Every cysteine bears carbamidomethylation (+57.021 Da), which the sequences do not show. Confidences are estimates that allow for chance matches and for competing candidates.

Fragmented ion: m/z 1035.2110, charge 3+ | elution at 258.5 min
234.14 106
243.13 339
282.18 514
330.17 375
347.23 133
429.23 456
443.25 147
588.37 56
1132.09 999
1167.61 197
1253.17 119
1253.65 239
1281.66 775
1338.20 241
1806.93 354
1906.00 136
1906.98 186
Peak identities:
234.14 → y2+
347.23 → y3+
588.37 → y6+
1806.93 → y17+
1906.00 → y18+
1132.09 → y21++
1167.61 → y22++
1253.17 → y24++
1281.66 → y25++
1338.20 → y26++
429.23 → b4+
282.18 → b3-H2O+
243.13 → int(LE)
330.17 → int(SLE)
443.25 → int(SLEL)
First choice: VSLELGGNAPFIVFDDADLDKAVEGAIISK, 0.45 / VSLELGGNAPFIVFDDADLDKAVEGALISK, 0.45
The sequence fits with Ile and with Leu.
Neutral mass: 3102.611 Da

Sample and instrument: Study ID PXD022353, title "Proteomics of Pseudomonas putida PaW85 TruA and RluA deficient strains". The origin of the sample is Pseudomonas putida KT2440. The peptides come from proteins digested with trypsin. The spectra were recorded on LTQ Orbitrap XL.